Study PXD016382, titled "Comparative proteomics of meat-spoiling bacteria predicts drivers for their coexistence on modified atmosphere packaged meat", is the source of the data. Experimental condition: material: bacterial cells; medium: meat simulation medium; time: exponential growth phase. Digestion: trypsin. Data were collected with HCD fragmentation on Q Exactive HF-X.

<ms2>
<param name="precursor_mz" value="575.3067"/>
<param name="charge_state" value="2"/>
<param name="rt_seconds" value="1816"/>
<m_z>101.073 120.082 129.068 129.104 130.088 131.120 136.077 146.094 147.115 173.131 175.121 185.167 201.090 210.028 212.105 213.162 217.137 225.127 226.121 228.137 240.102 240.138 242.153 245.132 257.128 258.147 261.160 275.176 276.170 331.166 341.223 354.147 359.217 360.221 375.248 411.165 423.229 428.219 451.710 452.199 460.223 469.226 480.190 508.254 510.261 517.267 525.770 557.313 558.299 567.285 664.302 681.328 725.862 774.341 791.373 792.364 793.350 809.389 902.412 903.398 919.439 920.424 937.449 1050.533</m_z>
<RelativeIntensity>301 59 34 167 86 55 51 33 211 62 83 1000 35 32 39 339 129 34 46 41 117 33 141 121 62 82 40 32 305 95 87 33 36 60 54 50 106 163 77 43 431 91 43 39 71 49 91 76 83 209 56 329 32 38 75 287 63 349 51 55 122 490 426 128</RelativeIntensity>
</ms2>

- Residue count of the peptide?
  Peptide length = 10 residues.

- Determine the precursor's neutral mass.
  Evaluating 2 × (m/z − 1.00728) gives 1148.599 Da.

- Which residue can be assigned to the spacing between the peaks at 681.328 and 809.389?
  Measured gap 128.061 versus residue mass 128.059: a match to glutamine (Q).

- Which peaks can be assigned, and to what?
  - 185.167: a2
- 920.424: y8-NH3
- 460.223: y8-H2O^2+
- 937.449: y8
- 809.389: y7
- 213.162: b2
- 681.328: y6
- 101.073: imm. Q
- 792.364: y7-NH3
- 147.115: y1
- 567.285: y5
- 129.104: y1-H2O
- 242.153: LQ internal
- 1050.533: y9
- 919.439: y8-H2O
- 423.229: y3
- 469.226: y8^2+
- 525.770: y9^2+
- 341.223: b3
- 130.088: y1-NH3
- 258.147: y2-H2O
- 791.373: y7-H2O
- 510.261: y4
- 257.128: QQ internal
- 120.082: imm. F
- 664.302: y6-NH3

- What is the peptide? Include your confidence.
  VLQQNGSFEK
How sure: confident

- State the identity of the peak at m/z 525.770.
  mz=525.770; ion=y9^2+; description=the last 9 residues (LQQNGSFEK), charge 2+

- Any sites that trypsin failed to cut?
  None present.

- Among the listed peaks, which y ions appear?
  y1, y3, y4, y5, y6, y7, y8 and y9.